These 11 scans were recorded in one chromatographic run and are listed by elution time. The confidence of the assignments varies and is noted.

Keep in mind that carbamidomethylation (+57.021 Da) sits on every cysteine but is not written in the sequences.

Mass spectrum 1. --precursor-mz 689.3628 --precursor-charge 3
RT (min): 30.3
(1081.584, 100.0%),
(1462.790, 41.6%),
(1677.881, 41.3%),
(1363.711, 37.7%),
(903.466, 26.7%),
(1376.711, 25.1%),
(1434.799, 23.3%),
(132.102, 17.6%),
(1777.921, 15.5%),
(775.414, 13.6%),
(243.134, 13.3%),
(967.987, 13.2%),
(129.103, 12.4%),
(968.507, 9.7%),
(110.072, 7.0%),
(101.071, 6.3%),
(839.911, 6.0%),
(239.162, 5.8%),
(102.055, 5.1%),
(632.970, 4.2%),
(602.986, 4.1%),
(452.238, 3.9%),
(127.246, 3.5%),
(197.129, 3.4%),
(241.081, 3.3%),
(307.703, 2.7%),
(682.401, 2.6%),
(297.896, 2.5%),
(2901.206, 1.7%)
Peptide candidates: {"ISRRGAGTPGQPGQVSQQEL": "90%"}
Formula: C85H144N30O30
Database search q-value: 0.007
Precursor neutral mass: 2065.067 Da
Peak labels: 101.071: imm(Q), 102.055: imm(E), 132.102: y1, 243.134: y2-18, 775.414: b16^2, 903.466: b18^2, 967.987: b19^2, 1081.584: b11, 1363.711: b14, 1462.790: b15, 1677.881: b17

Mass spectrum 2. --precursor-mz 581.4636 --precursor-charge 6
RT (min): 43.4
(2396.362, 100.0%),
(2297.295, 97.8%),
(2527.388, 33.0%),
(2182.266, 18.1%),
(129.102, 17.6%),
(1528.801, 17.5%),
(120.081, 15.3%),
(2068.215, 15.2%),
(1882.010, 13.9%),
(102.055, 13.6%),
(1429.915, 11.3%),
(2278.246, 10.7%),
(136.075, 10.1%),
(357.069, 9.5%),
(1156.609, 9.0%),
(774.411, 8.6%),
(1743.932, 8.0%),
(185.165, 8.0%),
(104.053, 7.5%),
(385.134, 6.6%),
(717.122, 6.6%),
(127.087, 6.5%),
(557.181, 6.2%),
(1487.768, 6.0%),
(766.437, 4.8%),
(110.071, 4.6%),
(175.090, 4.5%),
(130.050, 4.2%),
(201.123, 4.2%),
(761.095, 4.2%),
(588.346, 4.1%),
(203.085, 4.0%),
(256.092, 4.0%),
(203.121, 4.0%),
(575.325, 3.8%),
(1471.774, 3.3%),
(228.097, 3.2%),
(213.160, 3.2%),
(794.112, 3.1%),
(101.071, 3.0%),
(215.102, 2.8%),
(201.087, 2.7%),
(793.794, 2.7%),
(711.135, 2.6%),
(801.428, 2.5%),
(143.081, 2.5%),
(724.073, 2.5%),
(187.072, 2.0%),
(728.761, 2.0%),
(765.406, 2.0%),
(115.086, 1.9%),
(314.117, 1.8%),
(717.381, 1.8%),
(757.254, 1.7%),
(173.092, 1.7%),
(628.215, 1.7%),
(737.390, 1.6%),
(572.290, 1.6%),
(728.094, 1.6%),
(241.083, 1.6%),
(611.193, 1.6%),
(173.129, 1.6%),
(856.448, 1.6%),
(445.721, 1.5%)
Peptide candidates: unassigned
Precursor neutral mass: 3482.738 Da

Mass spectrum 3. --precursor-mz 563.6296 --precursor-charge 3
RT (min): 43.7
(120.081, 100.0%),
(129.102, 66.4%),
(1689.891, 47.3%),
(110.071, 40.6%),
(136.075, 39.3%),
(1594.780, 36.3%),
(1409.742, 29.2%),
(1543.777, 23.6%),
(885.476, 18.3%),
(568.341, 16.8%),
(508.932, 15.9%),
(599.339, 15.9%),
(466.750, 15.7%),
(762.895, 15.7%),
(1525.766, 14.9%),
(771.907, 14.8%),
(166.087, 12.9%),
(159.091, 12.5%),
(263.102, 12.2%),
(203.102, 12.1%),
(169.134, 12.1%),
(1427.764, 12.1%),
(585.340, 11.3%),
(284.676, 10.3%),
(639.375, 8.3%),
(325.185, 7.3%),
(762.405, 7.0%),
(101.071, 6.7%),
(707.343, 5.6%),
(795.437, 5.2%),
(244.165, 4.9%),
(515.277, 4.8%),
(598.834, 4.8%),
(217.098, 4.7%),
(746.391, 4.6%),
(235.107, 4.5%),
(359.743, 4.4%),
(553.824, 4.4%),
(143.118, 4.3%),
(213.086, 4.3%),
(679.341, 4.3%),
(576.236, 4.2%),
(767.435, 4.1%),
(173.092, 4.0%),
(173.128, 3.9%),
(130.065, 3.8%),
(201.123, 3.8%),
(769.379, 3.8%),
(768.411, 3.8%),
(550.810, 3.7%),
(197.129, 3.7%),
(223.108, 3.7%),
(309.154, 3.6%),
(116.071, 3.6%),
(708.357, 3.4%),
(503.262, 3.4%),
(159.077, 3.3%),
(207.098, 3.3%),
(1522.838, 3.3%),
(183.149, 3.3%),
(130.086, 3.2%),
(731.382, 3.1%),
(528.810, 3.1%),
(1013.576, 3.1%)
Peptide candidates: {"EEHPTLLTEAPLNPK": "45%", "other": "55%"}
Precursor neutral mass: 1687.867 Da
Peak labels: 110.071: imm(H), 129.102: y1-18, 130.086: y1-17, 244.165: y2, 284.676: y5^2, 568.341: y5, 576.236: b5-18, 639.375: y6, 679.341: a6, 707.343: b6, 762.895: b14-18^2, 768.411: y7, 771.907: b14^2, 1525.766: b14-17

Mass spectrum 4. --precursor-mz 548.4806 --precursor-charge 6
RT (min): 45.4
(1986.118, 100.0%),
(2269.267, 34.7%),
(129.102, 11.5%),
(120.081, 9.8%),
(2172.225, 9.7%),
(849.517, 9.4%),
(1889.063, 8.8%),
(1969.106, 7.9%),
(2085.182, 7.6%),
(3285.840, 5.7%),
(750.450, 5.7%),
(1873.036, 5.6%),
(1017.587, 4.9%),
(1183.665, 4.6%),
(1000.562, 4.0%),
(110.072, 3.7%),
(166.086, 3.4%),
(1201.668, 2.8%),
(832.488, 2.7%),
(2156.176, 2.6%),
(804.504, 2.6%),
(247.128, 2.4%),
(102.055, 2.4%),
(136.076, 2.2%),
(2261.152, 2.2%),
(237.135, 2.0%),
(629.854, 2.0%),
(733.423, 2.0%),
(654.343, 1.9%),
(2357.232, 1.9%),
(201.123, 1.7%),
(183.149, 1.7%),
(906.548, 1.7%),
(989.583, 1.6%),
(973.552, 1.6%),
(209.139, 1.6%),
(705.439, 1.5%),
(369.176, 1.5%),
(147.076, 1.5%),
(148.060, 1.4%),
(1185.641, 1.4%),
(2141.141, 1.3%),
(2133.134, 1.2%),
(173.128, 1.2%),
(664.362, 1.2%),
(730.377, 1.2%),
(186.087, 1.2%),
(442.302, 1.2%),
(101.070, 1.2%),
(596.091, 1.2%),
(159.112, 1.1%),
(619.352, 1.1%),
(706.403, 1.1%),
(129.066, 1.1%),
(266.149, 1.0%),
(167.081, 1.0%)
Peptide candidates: none found
Precursor neutral mass: 3284.840 Da

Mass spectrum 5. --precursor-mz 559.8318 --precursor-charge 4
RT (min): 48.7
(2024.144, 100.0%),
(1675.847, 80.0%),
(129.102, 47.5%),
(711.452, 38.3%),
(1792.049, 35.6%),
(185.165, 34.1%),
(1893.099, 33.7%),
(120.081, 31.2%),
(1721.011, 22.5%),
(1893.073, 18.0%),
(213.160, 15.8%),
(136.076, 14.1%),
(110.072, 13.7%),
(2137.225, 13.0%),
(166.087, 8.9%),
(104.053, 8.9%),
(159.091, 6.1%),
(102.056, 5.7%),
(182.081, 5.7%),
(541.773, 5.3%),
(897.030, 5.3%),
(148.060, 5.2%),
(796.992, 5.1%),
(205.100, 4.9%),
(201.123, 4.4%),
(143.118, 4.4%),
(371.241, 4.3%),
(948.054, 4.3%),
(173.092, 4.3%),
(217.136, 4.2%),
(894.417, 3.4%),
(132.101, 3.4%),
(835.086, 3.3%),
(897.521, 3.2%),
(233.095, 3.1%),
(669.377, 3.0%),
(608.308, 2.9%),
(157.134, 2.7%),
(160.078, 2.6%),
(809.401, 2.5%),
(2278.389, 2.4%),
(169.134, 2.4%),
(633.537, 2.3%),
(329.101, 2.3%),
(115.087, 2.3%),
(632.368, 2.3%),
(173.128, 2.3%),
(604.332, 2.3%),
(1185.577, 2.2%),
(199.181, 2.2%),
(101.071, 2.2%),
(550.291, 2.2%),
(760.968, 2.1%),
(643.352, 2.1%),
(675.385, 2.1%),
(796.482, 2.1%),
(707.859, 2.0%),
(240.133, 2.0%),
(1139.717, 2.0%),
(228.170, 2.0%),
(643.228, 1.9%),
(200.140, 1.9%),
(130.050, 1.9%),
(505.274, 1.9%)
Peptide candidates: {"VLMTAEAAQRLNVKPLARIAA": "90%"}
Formula: C98H174N30O27S
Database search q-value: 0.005
Precursor neutral mass: 2235.298 Da
Peak labels: 101.071: imm(Q), 102.056: imm(E), 104.053: imm(M), 173.092: int(TA), 185.165: a2, 205.100: int(MT-28), 213.160: b2, 228.170: int(VK), 233.095: int(MT), 675.385: y19^3, 711.452: y7, 760.968: y14^2, 796.482: y15^2, 1721.011: y16, 1792.049: y17, 1893.099: y18, 2024.144: y19, 2137.225: y20

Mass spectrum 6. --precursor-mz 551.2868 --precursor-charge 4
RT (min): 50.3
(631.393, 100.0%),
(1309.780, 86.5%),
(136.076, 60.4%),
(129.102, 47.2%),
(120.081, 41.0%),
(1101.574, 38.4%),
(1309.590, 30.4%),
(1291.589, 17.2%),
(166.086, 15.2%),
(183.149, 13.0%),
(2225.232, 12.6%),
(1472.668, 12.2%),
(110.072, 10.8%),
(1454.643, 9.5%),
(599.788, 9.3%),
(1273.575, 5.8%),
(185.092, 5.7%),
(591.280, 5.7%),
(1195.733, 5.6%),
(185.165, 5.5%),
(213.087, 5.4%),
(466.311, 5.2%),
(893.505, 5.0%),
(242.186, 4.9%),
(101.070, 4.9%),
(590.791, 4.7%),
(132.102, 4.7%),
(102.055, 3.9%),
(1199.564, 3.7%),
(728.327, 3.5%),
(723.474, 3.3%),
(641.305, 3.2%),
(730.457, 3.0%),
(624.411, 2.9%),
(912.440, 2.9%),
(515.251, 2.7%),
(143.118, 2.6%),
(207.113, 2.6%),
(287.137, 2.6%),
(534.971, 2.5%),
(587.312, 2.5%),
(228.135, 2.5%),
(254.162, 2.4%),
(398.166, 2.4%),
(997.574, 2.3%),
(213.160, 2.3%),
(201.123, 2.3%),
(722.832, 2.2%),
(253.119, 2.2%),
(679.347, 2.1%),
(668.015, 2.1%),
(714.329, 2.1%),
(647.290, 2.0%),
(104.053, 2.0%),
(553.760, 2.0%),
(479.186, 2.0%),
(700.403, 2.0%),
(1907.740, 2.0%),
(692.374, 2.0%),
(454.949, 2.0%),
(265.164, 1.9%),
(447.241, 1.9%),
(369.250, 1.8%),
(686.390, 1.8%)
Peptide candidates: {"ETTDKHLSPDGQYVPRIVF": "90%"}
Formula: C99H152N26O31
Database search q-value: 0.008
Precursor neutral mass: 2201.118 Da
Peak labels: 101.070: imm(Q), 102.055: a1, 110.072: imm(H), 120.081: imm(F), 136.076: imm(Y), 166.086: y1, 185.092: int(SP), 185.165: int(IV-28), 201.123: int(LS), 213.087: b2-18, 213.160: int(IV), 254.162: int(PR), 398.166: int(PDGQ), 466.311: int(VPRI), 553.760: b10-18^2, 591.280: b11^2, 631.393: y5, 728.327: b13-17^2, 730.457: y6, 912.440: b8, 1291.589: b12-18, 1309.590: b12, 1454.643: b13-18, 1472.668: b13

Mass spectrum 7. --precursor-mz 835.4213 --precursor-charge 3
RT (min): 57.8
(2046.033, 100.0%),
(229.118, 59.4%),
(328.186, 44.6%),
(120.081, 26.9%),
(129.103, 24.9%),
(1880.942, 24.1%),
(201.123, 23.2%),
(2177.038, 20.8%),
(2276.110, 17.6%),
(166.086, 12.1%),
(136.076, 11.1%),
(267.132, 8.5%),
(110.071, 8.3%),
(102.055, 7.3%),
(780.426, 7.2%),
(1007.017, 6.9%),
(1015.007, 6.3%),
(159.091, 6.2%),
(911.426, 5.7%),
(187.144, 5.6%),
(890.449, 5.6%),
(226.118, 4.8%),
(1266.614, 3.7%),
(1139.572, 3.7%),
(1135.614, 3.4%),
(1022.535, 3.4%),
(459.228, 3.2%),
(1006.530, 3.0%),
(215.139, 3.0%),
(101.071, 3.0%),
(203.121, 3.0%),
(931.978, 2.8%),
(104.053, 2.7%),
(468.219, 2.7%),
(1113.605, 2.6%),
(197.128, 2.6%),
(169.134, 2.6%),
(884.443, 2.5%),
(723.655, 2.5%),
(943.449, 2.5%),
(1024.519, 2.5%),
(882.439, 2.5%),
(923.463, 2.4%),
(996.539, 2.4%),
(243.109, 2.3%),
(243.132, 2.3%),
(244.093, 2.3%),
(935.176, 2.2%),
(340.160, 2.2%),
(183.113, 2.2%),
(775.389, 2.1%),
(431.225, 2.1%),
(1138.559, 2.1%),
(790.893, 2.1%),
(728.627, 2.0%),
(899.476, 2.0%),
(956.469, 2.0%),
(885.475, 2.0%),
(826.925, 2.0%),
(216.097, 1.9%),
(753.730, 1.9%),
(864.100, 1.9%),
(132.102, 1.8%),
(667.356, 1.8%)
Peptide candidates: {"VEVMPQNQKAIGNALKSWNETF": "90%"}
Formula: C111H174N30O34S
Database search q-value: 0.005
Precursor neutral mass: 2503.242 Da
Peak labels: 101.071: imm(Q), 102.055: imm(E), 104.053: imm(M), 120.081: imm(F), 159.091: imm(W), 166.086: y1, 201.123: a2, 216.097: int(NE-28), 226.118: int(PQ), 229.118: b2, 243.109: int(QN), 244.093: int(NE), 267.132: y2, 328.186: b3, 340.160: int(PQN), 459.228: b4, 468.219: int(PQNQ), 667.356: int(PQNQKA), 911.426: y7, 1015.007: y18-17^2, 1024.519: y8, 1138.559: y20^2, 1266.614: y11, 2046.033: y18, 2177.038: y19, 2276.110: y20

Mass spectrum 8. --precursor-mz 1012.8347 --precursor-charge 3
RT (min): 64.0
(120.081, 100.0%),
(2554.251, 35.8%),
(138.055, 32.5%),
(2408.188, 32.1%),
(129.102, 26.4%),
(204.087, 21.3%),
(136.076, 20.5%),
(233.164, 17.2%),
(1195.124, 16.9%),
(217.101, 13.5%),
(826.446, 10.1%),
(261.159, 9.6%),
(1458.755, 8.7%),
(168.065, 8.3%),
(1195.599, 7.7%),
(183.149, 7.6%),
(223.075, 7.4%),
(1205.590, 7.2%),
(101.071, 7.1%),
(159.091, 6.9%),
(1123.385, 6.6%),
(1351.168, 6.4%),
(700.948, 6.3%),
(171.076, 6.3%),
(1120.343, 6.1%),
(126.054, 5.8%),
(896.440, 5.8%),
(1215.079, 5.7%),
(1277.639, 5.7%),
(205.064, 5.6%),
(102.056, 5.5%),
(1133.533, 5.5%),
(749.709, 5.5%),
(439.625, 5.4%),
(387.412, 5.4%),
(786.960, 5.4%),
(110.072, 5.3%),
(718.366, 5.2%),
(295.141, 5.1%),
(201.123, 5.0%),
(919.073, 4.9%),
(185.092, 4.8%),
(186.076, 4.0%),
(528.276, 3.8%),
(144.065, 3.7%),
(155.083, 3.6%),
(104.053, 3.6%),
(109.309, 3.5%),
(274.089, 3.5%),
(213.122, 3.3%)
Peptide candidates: not identified
Precursor neutral mass: 3035.482 Da

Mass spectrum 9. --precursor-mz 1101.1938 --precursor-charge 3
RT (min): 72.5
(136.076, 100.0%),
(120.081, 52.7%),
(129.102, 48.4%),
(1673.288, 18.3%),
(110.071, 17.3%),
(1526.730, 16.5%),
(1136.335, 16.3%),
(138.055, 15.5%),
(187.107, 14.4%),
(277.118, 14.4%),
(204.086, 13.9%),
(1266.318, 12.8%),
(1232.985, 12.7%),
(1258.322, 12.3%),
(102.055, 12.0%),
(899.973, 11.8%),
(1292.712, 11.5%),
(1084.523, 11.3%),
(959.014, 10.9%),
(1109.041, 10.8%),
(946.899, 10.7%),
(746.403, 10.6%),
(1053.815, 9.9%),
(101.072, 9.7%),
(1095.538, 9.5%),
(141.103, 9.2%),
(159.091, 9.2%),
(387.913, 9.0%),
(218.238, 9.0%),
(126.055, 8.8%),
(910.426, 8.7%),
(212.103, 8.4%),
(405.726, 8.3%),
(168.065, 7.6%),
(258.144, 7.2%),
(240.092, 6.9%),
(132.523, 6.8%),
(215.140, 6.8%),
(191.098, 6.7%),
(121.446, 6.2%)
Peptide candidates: unassigned
Precursor neutral mass: 3300.560 Da

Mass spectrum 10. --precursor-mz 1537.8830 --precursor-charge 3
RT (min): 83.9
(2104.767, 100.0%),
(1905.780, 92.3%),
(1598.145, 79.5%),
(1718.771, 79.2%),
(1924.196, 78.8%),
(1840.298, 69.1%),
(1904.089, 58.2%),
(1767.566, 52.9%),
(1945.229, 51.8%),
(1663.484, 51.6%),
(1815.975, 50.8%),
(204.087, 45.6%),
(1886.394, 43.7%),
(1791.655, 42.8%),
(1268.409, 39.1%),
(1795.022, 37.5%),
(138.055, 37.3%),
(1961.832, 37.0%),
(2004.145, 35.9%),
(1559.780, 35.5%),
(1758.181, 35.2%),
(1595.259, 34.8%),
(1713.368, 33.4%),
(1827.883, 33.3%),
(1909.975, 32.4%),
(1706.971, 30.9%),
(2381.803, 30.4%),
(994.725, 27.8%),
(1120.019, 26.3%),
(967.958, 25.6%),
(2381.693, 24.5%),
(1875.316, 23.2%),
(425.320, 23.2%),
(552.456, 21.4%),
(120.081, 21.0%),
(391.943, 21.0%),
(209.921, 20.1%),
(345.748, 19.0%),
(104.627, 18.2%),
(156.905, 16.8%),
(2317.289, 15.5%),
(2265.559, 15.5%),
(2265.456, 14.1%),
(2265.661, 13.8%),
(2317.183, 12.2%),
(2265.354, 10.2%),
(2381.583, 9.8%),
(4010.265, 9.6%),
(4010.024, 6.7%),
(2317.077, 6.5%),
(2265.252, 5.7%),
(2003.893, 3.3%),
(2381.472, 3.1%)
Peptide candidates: no peptide assigned
Precursor neutral mass: 4610.627 Da

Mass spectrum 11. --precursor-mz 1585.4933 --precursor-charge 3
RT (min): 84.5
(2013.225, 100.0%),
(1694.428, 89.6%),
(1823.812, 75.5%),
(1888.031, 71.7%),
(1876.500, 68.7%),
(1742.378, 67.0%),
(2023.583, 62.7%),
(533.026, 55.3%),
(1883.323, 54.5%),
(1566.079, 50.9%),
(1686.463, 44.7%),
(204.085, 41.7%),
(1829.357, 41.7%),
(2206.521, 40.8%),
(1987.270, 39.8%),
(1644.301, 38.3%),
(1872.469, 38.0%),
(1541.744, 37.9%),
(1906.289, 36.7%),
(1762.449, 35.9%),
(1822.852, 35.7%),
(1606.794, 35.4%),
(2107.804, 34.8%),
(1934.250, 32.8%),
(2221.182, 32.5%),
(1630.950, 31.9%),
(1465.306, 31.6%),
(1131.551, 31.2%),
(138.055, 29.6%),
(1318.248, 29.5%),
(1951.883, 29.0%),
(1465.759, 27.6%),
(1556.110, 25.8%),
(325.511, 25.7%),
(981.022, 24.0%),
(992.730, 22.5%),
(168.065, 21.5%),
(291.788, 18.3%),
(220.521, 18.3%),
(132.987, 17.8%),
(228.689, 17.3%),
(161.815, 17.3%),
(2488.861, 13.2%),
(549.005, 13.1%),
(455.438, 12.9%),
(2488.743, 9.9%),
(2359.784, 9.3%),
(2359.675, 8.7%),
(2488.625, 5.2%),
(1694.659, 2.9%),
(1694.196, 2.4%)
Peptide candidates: not identified
Precursor neutral mass: 4753.458 Da

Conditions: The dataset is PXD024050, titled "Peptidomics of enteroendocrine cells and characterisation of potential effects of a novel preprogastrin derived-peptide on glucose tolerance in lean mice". This sample is of Mus musculus origin. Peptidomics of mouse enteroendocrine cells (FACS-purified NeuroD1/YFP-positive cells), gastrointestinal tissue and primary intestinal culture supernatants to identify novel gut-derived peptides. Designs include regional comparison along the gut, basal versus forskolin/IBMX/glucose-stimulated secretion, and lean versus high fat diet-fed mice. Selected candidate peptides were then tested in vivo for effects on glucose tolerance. The spectra come from peptides that were not subjected to protease digestion. What were the spectra measured on? Q Exactive.